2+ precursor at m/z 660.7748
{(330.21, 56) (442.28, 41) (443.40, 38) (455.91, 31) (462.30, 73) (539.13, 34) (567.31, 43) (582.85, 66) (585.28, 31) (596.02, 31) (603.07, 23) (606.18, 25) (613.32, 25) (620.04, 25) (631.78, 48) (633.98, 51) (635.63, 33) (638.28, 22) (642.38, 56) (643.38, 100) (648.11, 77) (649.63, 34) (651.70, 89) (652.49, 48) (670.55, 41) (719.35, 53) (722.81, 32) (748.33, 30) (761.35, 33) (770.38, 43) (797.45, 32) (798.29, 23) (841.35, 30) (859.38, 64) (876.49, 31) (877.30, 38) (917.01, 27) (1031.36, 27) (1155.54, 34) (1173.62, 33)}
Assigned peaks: 462.30: y4 | 761.35: y7 | 876.49: y8 | 539.13: y10^2+ | 859.38: b8 | 1173.62: b11 | 613.32: b6-H2O | 841.35: b8-H2O | 651.70: precursor-H2O^2+
Possible peptides:
  EDAEDAEVKDAE 0.99
Formula: C52H81N13O27 | Error: -1.1 ppm | Matched intensity: 25% | Cleavages seen: 5 of 11 | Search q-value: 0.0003 | Species: Eubacterium limosum | Measured neutral mass: 1319.535 Da

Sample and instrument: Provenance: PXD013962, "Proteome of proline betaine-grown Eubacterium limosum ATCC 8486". Sample organism: Eubacterium limosum. The digesting enzyme was trypsin. Mass spectrometer: Orbitrap Fusion. Fragments were measured at unit resolution, so match them within 0.5 m/z.